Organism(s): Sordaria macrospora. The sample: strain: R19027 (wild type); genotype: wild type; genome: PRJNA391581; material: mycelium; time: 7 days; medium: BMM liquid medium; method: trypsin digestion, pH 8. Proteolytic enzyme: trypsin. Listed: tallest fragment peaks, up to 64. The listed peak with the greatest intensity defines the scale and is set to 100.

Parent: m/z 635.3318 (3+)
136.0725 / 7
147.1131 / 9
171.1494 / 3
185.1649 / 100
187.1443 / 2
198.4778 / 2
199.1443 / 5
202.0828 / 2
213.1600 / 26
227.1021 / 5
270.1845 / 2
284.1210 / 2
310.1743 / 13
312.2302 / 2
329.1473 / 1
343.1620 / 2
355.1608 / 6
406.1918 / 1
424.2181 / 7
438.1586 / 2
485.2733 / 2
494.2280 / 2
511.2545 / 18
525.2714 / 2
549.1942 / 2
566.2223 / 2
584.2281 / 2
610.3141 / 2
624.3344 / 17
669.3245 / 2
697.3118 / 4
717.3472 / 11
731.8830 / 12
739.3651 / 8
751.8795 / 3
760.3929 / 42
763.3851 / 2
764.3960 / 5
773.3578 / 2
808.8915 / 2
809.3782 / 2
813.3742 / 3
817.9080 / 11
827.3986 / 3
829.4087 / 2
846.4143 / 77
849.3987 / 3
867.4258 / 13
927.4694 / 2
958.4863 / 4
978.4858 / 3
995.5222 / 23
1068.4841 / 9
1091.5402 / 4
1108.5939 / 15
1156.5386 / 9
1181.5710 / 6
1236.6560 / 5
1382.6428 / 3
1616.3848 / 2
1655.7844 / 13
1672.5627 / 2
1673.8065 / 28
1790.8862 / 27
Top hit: IVGN[Deamidated]GPEQIKQDISNYK
How sure: high, 99%
PTMs: deamidation on N4
Chemical formula: C83H134N22O29
Calculated mass: 1902.9687 Da
Error: +2.6 ppm
Bonds covered: 15 of 16
Protein's organism: Sordaria macrospora
Order not shown by the fragments: P6-E7
Peak assignments: 147.1131 = y1, 310.1743 = y2, 424.2181 = y3, 511.2545 = y4, 624.3344 = y5, 739.3651 = y6, 867.4258 = y7, 995.5222 = y8, 1108.5939 = y9, 1236.6560 = y10, 731.8830 = y12(2+), 760.3929 = y13(2+), 817.9080 = y14(2+), 846.4143 = y15(2+), 1790.8862 = y16, 213.1600 = b2, 270.1845 = b3, 494.2280 = y4-NH3, 849.3987 = y7-H2O, 978.4858 = y8-NH3, 610.3141 = y10-NH3(2+), 751.8795 = y13-NH3(2+), 808.8915 = y14-H2O(2+), 809.3782 = y14-NH3(2+), 1673.8065 = y15-H2O, 185.1649 = a2, 202.0828 = int. SN, 227.1021 = int. PE, 329.1473 = int. VGN[Deamidated]G, 355.1608 = int. PEQ, 485.2733 = int. IKQD